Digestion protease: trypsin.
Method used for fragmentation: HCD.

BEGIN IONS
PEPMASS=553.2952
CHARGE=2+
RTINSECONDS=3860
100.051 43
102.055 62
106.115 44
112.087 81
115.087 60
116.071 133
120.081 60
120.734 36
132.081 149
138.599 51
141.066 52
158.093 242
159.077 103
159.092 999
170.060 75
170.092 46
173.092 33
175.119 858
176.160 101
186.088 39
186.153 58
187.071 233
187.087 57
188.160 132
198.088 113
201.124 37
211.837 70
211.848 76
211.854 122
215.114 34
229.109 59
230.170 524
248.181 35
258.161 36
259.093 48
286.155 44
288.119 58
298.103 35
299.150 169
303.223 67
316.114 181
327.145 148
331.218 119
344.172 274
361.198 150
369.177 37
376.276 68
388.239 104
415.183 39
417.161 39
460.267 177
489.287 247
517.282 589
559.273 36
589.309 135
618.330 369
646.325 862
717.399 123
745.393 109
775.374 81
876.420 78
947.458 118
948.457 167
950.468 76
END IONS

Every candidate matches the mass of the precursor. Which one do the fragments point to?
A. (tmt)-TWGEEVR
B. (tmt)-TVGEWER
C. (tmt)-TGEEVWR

(tmt)-TGEEVWR (C).

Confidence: 0.99
Peak labels: 102.06 Imm-E, 112.09 Imm-R-NH3, 158.09 y1-NH3, 159.08 int GE-CO, 159.09 Imm-W, 175.12 y1, 187.07 int GE, 230.17 tag ion, 259.09 int EE, 286.16 y4-H2O^2+, 298.10 int GEE-H2O, 303.22 a1, 316.11 int GEE, 331.22 b1, 344.17 y2-NH3, 361.20 y2, 388.24 b2, 415.18 int GEEV, 460.27 y3, 489.29 a3, 517.28 b3, 589.31 y4, 618.33 a4, 646.33 b4, 717.40 a5, 745.39 b5, 775.37 y6